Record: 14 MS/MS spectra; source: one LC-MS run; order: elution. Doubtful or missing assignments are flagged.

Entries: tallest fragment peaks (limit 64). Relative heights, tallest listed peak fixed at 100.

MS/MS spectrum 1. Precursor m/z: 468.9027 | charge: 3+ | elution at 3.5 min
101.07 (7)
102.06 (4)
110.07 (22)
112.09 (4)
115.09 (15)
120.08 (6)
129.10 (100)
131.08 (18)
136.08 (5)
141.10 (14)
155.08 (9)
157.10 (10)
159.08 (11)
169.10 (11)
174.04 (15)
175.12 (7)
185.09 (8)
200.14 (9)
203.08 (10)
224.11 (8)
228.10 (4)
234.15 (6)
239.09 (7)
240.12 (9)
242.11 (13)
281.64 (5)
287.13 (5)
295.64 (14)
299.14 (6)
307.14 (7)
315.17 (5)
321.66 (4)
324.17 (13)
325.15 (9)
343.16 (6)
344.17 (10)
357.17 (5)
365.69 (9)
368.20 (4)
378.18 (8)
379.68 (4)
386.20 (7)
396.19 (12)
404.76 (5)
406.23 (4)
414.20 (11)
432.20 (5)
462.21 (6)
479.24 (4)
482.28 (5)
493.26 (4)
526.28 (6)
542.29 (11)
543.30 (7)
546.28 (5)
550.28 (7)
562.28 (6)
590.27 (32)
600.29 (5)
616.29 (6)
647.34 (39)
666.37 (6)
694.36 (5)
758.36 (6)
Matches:
#1 SAM[+15.9949]RQPAPGSTAKS, 0.99
Error: +2.5 ppm
Bond coverage: 9 of 13
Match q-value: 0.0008
Residues whose order the peaks leave open: S1-A2, M3-R4, T11-A12, K13-S14
Fragment ions:
101.07,imm. Q
112.09,imm. R-NH3
131.08,a2
159.08,b2
234.15,y2
242.11,b3-CH4SO
287.13,b5-NH3 2+
295.64,b5 2+
315.17,y7-H2O 2+
324.17,y7 2+
343.16,internal-PGST
344.17,b6 2+
379.68,b7 2+
406.23,y4
414.20,internal-PGSTA
432.20,internal-M[+15.9949]RQ
462.21,b4
493.26,y5
526.28,b5-CH4SO
542.29,internal-PGSTAK
550.28,y6
562.28,a5
590.27,b5
647.34,y7
694.36,b7-CH4SO
758.36,b7

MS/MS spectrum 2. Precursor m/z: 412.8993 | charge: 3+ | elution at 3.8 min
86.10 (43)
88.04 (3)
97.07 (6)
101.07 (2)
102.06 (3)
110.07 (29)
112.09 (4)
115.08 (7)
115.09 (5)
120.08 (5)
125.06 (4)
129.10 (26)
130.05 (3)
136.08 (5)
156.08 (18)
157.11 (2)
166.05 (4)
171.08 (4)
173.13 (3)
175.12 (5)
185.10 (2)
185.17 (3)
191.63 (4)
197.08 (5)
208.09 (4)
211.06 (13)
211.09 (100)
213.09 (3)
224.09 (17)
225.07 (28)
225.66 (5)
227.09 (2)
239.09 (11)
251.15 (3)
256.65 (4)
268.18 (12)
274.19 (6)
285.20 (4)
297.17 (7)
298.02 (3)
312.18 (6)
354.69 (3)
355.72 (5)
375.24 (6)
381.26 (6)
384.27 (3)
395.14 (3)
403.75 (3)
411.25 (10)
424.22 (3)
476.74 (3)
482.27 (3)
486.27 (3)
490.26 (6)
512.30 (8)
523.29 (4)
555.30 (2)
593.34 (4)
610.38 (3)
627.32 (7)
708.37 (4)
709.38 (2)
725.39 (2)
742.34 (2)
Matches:
#1 KRLPDDTVRH, 0.99
Error: +2.1 ppm
Bond coverage: 7 of 9
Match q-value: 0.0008
Residues whose order the peaks leave open: K1-R2, L3-P4
Fragment ions:
86.10,imm. L/I
88.04,imm. D
110.07,imm. H
112.09,imm. R-NH3
156.08,y1
256.65,y4 2+
268.18,b2-NH3
285.20,b2
297.17,b5-NH3 2+
312.18,y2
354.69,b6-NH3 2+
381.26,b3-NH3
411.25,y3
476.74,y8 2+
482.27,internal-RLPD
512.30,y4
593.34,b5-NH3
610.38,b5
627.32,y5
708.37,b6-NH3
725.39,b6
742.34,y6

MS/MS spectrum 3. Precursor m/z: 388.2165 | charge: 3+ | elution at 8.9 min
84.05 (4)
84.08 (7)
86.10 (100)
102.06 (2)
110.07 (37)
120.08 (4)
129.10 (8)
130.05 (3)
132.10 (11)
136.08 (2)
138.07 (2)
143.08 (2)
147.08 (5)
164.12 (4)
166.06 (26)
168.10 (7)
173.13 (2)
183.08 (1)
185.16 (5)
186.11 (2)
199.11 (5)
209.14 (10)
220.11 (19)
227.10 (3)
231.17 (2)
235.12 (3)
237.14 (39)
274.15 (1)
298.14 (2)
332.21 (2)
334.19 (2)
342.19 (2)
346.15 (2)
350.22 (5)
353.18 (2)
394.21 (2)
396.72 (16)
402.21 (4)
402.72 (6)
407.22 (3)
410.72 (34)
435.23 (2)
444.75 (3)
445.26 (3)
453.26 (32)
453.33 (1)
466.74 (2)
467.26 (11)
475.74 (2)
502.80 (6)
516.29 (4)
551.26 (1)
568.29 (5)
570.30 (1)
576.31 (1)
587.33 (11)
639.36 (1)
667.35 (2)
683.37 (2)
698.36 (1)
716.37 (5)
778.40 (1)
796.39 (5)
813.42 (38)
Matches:
#1 IVHPEANRVQ, 0.99
Error: +1.9 ppm
Bond coverage: 6 of 9
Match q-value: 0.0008
Residues whose order the peaks leave open: I1-V2, N7-V9
Fragment ions:
84.05,imm. E-H2O
86.10,imm. L/I
102.06,imm. E
110.07,imm. H
130.05,y1-NH3
147.08,y1
185.16,a2
199.11,internal-PE-CO
209.14,internal-VH-CO
227.10,internal-PE
235.12,internal-HP
237.14,internal-VH
298.14,internal-PEA
332.21,b3-H2O
334.19,internal-VHP
342.19,internal-ANR
350.22,b3
407.22,y7 2+
466.74,y8-H2O 2+
475.74,y8 2+
516.29,y4
568.29,internal-PEANR
570.30,y5-NH3
587.33,y5
667.35,internal-PEANRV
698.36,y6-H2O
716.37,y6
796.39,y7-NH3
813.42,y7

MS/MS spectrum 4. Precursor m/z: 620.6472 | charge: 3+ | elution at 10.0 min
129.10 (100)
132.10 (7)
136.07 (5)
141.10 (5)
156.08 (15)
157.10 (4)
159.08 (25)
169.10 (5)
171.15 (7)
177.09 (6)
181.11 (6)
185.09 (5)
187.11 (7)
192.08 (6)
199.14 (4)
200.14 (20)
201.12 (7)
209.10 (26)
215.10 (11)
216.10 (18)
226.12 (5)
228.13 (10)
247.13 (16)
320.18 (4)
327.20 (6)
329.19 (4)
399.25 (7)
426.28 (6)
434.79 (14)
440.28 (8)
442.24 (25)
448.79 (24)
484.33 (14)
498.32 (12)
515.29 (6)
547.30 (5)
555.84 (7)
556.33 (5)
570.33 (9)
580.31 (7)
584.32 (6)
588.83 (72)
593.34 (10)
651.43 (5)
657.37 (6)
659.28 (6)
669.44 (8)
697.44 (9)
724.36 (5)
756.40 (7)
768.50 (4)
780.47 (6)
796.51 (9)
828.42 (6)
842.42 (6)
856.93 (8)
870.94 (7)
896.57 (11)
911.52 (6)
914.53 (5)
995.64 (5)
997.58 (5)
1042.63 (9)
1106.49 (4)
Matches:
#1 RGLDKSPSEERVGAGSGGT, 0.90
Error: +3.5 ppm
Bond coverage: 6 of 18
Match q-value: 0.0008
Residues whose order the peaks leave open: R1-D4, S8-G17
Fragment ions:
159.08,y2-H2O
177.09,y2
216.10,y3-H2O
320.18,b6-H2O 2+
329.19,b6 2+
442.24,b4
570.33,b5
657.37,b6
842.42,b17 2+
870.94,b18 2+
1106.49,y12

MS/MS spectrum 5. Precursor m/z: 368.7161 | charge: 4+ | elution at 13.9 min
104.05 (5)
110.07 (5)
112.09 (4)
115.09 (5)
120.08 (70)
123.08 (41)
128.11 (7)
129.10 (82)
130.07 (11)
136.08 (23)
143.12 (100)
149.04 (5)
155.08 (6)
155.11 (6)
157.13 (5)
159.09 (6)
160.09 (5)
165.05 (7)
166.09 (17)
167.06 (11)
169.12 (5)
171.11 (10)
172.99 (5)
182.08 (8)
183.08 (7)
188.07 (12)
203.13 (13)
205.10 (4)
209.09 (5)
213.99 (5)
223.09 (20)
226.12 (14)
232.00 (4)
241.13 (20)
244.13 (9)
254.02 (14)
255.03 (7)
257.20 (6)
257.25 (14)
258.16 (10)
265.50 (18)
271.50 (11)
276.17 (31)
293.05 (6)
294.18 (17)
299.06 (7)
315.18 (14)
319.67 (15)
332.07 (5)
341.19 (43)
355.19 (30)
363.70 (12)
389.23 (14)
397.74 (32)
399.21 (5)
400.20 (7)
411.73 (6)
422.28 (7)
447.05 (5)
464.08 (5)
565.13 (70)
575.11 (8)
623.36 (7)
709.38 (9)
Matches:
#1 [+27.9949]-GPKGRNAILDKKF, 0.75
Fragment ions:
112.09,imm. R-NH3
120.08,imm. F
155.08,a2
166.09,y1
183.08,b2
203.13,y3-NH3 2+
294.18,y2
319.67,b6 2+
355.19,b7 2+
411.73,b8 2+
422.28,y3
709.38,b7

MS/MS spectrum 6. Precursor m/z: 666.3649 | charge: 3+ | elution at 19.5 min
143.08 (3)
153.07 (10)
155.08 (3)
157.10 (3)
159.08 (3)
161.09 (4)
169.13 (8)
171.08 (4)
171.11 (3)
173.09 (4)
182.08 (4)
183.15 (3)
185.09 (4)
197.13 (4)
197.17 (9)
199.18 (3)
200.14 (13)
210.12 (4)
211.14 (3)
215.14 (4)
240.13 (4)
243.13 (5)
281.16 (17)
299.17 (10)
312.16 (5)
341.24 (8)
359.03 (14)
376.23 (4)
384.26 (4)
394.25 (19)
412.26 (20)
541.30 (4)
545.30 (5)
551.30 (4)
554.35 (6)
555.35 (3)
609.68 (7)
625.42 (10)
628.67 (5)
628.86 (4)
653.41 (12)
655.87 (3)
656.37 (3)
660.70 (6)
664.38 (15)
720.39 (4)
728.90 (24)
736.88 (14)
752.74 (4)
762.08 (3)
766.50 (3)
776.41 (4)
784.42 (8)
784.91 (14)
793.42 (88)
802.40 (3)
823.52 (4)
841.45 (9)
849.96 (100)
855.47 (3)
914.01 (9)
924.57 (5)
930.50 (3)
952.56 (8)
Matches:
#1 [+27.9949]-AAKLEEAARVKQEREQL, 0.75
Fragment ions:
143.08,a2
153.07,b2-H2O
171.08,b2
200.14,internal-AK
243.13,y2-NH3
281.16,b3-H2O
299.17,b3
384.26,a4
394.25,b4-H2O
412.26,b4
541.30,b5
545.30,y4
609.68,y15 3+
628.86,y10 2+
655.87,y11-NH3 2+
656.37,y11-NH3 2+ M+1
660.70,precursor-NH3 3+
664.38,y11 2+
720.39,y12-NH3 2+
728.90,y12 2+
784.42,y13-H2O 2+
784.91,y13-NH3 2+
793.42,y13 2+
802.40,y6
841.45,y14-NH3 2+
849.96,y14 2+
914.01,y15 2+
930.50,y7

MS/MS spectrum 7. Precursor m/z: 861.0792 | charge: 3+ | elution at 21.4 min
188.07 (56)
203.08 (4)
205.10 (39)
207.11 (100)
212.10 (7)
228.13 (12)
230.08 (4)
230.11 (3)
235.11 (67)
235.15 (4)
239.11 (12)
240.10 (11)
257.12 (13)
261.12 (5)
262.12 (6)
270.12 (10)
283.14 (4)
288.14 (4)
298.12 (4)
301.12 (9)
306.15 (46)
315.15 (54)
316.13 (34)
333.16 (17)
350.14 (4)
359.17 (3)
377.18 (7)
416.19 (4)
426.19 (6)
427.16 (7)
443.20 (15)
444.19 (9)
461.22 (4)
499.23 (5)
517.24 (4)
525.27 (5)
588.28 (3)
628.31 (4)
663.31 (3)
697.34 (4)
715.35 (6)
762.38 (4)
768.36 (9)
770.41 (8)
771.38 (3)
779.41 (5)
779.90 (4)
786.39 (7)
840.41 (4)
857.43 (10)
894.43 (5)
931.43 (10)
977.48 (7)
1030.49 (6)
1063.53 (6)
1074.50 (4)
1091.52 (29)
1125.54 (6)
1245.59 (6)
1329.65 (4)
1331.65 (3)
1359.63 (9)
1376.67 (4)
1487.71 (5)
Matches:
#1 SFAAGTATNRNPGNKANDAYVQQW, 0.99
Error: +2.0 ppm
Bond coverage: 15 of 23
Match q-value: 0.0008
Residues whose order the peaks leave open: S1-F2, T6-R10, N17-D18, A19-V21
Fragment ions:
205.10,y1
207.11,a2
212.10,internal-NP
228.13,internal-VQ
230.08,internal-ND
230.11,internal-AGT
235.11,b2
257.12,internal-QQ
288.14,b3-H2O
301.12,internal-AND
306.15,b3
315.15,y2-H2O
316.13,y2-NH3
333.16,y2
350.14,internal-DAY
359.17,b4-H2O
377.18,b4
416.19,b5-H2O
443.20,y3-H2O
444.19,y3-NH3
461.22,y3
517.24,b6-H2O
588.28,b7-H2O
697.34,y12 2+
771.38,b16-NH3 2+
779.90,b16 2+
894.43,b18 2+
977.48,b10
1063.53,a11
1074.50,y19 2+
1091.52,b11
1245.59,b13
1331.65,a14
1359.63,b14
1487.71,b15

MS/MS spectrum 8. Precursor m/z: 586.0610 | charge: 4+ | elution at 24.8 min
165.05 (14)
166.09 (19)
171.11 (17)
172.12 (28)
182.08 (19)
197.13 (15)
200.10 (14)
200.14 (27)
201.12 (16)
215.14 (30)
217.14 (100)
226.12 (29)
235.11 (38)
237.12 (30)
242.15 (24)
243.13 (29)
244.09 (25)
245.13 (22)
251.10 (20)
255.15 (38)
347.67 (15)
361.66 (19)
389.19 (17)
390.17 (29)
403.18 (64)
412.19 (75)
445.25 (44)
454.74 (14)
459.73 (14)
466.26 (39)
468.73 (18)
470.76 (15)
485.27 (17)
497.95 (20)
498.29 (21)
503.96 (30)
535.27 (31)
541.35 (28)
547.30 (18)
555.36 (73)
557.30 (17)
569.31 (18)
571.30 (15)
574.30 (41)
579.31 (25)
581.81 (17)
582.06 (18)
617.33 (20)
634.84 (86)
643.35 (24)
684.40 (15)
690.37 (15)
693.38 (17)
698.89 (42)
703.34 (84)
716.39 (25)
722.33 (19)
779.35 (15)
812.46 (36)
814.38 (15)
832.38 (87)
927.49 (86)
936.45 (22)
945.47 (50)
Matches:
#1 AGQRRLEEEAKKLEEEARQA, 0.90
Error: +0.1 ppm
Bond coverage: 8 of 19
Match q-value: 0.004
Residues whose order the peaks leave open: A1-E8, A10-K11, A17-A20
Fragment ions:
200.10,y2-H2O
445.25,y4
466.26,b12 3+
470.76,b8 2+
498.29,internal-GQRR
503.96,b13 3+
535.27,b9 2+
574.30,y5
581.81,precursor-NH3 4+
582.06,precursor-NH3 4+ M+1
634.84,b11 2+
690.37,b12-NH3 2+
698.89,b12 2+
703.34,y6
814.38,y7-H2O
832.38,y7
945.47,y8

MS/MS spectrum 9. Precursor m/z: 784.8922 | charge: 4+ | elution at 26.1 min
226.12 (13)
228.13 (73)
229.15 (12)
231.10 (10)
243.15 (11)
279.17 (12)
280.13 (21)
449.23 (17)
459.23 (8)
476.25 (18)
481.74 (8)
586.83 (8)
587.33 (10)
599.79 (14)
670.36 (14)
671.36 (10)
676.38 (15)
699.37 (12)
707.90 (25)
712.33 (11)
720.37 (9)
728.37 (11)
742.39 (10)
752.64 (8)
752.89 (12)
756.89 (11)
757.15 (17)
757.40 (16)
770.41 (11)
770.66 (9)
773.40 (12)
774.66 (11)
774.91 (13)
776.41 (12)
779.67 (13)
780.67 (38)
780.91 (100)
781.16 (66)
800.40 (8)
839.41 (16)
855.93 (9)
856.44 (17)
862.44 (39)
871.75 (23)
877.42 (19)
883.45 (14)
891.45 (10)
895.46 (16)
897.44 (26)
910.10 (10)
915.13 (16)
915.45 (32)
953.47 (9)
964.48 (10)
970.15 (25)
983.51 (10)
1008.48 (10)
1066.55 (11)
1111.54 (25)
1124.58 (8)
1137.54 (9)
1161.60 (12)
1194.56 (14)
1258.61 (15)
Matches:
#1 INPEERAEGKTEAGFEESQREINKNLF via the M+1 peak, 0.90
Bond coverage: 7 of 26
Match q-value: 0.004
Residues whose order the peaks leave open: I1-N2, P3-K10, T11-E12, G14-E21, I22-K24, L26-F27
Fragment ions:
228.13,b2
279.17,y2
855.93,y14 2+
856.44,y14 2+ M+1
891.45,y15 2+
915.13,b24 3+
970.15,y25 3+
1124.58,b10
1194.56,b21 2+

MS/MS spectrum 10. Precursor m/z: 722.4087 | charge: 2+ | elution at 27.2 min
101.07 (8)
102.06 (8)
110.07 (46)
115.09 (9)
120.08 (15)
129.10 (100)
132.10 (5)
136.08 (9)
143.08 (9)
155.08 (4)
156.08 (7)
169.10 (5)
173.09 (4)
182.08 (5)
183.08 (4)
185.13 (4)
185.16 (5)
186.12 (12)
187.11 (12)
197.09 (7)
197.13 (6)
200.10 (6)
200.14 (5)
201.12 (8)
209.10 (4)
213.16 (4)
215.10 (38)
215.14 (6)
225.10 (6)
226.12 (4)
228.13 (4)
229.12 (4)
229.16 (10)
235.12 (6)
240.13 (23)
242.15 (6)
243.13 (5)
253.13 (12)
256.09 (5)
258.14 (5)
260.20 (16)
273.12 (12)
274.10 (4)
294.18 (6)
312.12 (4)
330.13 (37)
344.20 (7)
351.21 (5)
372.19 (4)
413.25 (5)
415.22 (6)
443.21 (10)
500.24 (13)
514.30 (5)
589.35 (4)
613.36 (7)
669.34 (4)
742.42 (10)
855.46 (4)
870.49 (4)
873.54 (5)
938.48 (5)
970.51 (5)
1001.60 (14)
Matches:
#1 [+27.9949]-SVDLGAGKVTVEKL, 0.85
Error: +3.3 ppm
Bond coverage: 8 of 13
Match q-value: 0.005
Residues whose order the peaks leave open: S1-V2, G7-V9, T10-E12
Fragment ions:
102.06,imm. E
132.10,y1
187.11,a2
197.09,b2-H2O
215.10,b2
242.15,internal-LGA
260.20,y2
312.12,b3-H2O
330.13,b3
415.22,a4
443.21,b4
500.24,b5
589.35,y5
855.46,b9
873.54,y8
1001.60,y10

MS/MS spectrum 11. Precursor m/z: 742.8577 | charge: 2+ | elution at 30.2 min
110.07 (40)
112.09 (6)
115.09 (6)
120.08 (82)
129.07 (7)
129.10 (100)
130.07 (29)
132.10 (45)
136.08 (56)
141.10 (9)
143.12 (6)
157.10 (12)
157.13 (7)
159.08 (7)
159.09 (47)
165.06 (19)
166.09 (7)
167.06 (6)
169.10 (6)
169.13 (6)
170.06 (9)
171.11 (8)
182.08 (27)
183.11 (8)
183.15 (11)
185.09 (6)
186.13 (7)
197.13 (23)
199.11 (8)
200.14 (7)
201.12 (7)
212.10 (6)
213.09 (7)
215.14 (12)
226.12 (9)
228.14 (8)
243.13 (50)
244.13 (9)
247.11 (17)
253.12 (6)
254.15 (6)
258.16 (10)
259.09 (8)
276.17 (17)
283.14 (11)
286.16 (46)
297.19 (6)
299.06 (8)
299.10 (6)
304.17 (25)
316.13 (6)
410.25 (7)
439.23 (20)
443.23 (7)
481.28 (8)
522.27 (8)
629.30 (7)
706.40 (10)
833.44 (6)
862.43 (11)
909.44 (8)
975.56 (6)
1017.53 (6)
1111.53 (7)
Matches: unassigned

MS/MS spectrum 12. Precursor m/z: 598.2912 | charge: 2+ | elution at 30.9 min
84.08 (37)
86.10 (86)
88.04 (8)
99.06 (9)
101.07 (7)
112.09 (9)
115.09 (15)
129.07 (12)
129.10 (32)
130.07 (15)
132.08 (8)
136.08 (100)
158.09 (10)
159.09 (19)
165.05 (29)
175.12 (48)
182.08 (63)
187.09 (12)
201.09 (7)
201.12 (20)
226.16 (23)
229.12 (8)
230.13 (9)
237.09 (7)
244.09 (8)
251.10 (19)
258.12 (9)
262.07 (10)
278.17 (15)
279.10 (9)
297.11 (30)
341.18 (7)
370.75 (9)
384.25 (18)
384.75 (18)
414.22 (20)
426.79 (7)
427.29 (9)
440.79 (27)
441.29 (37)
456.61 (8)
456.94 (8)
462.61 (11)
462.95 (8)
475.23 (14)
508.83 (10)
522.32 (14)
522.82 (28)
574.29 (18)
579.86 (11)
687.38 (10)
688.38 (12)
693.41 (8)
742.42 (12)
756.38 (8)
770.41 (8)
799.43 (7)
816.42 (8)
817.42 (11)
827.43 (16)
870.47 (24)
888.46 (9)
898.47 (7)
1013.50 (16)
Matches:
#1 AWRLGWGADY via the M+1 peak, 0.99
Bond coverage: 6 of 9
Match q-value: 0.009
Residues whose order the peaks leave open: A1-W2, L4-W6
Fragment ions:
86.10,imm. L/I
88.04,imm. D
112.09,imm. R-NH3
136.08,imm. Y
159.09,imm. W
182.08,y1
230.13,a2
244.09,internal-GAD
258.12,b2
279.10,y2-H2O
297.11,y2
414.22,b3
742.42,a6
770.41,b6
827.43,b7
870.47,a8
898.47,b8
1013.50,b9

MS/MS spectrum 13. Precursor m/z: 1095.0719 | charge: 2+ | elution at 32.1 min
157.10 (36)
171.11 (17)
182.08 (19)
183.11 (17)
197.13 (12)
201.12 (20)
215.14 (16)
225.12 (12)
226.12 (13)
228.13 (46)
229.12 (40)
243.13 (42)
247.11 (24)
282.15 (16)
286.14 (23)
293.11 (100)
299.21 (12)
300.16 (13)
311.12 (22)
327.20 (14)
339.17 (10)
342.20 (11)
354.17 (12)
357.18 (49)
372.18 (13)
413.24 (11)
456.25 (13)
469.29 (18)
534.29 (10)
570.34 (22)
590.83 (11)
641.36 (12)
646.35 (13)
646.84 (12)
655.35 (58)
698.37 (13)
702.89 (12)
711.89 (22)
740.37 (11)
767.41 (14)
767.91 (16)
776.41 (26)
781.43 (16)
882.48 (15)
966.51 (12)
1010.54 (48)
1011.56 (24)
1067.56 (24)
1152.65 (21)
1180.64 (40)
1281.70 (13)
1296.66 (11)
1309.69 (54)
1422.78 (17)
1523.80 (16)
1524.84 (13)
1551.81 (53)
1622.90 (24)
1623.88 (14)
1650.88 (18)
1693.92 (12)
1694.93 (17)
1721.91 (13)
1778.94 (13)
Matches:
#1 VGVGRTPNTQGLELEVAGVEY via the M+1 peak, 0.99
Bond coverage: 16 of 20
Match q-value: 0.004
Residues whose order the peaks leave open: V1-G2, V3-R5, P7-N8
Fragment ions:
157.10,b2
171.11,internal-GL
182.08,y1
201.12,internal-EV-CO
215.14,internal-LE-CO
225.12,internal-LE-H2O
228.13,internal-VAG
229.12,internal-EV
243.13,internal-LE
282.15,internal-GLE-H2O
286.14,internal-GVE
293.11,y2-H2O
300.16,internal-GLE
311.12,y2
327.20,internal-VAGV
342.20,internal-LEV
354.17,internal-ELE-H2O
357.18,internal-EVAG
372.18,internal-ELE
413.24,internal-GLEL
469.29,b5
534.29,b11 2+
570.34,b6
590.83,b12 2+
646.35,b13-H2O 2+
646.84,b13-NH3 2+
655.35,b13 2+
702.89,b14-H2O 2+
711.89,b14 2+
767.41,b15-H2O 2+
767.91,b15-H2O 2+ M+1
776.41,b15 2+
781.43,b8
882.48,b9
1010.54,b10
1067.56,b11
1152.65,a12
1180.64,b12
1281.70,a13
1309.69,b13
1422.78,b14
1551.81,b15
1622.90,a16
1650.88,b16
1693.92,a17
1694.93,a17 M+1
1721.91,b17
1778.94,b18

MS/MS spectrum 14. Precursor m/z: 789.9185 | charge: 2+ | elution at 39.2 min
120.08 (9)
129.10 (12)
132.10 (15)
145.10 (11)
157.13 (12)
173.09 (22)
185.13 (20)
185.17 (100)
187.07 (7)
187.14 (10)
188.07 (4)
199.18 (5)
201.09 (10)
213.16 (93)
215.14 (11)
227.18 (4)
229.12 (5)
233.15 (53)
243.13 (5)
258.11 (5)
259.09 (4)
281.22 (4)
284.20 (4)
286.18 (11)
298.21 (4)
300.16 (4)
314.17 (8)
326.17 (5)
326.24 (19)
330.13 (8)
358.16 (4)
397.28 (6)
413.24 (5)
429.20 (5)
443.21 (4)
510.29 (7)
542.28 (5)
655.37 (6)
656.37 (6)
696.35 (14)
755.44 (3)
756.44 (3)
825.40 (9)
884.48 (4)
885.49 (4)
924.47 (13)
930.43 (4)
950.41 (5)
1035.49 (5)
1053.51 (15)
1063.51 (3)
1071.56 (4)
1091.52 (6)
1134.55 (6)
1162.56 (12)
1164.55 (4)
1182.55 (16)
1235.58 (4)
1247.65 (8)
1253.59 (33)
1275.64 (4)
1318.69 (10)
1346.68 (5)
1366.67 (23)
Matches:
#1 VIIAEEVEGEALATL plus a sodium ion in place of a proton (+21.982 Da), site not determined, 0.90
Fragment ions:
132.10,y1
145.10,internal-AT-CO
157.13,internal-IA-CO
173.09,internal-AT
185.13,internal-IA
185.17,a2
187.07,internal-EG
199.18,internal-II-CO
201.09,internal-AE
213.16,b2
215.14,y2-H2O
227.18,internal-II
229.12,internal-EV
233.15,y2
286.18,y3-H2O
298.21,internal-IIA
314.17,internal-IAE
326.24,b3
330.13,internal-AEE
358.16,internal-EEV
397.28,b4
429.20,internal-AEEV
443.21,internal-IAEE
655.37,b6
696.35,y7
825.40,y8
924.47,y9
1035.49,y10-H2O
1053.51,y10
1091.52,b10
1162.56,b11
1164.55,y11-H2O
1182.55,y11
1235.58,y12-H2O
1247.65,a12
1253.59,y12
1275.64,b12
1318.69,a13
1346.68,b13
1366.67,y13

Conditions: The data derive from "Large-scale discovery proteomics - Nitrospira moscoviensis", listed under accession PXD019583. This sample is of Nitrospira moscoviensis origin. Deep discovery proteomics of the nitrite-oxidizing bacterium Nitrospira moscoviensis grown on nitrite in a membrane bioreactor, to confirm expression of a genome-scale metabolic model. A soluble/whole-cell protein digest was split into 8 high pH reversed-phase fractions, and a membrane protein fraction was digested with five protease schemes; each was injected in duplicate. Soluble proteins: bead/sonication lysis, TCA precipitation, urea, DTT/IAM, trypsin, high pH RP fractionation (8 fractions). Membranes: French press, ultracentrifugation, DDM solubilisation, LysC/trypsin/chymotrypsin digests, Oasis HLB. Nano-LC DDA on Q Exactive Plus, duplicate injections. Sample conditions: strain: M-1; genome: NZ_CP011801.1; material: cells; medium: NOB mineral salts medium with nitrite; setting: membrane bioreactor, steady state; extract: membrane protein fraction (DDM solubilised). Proteolysis: chymotrypsin.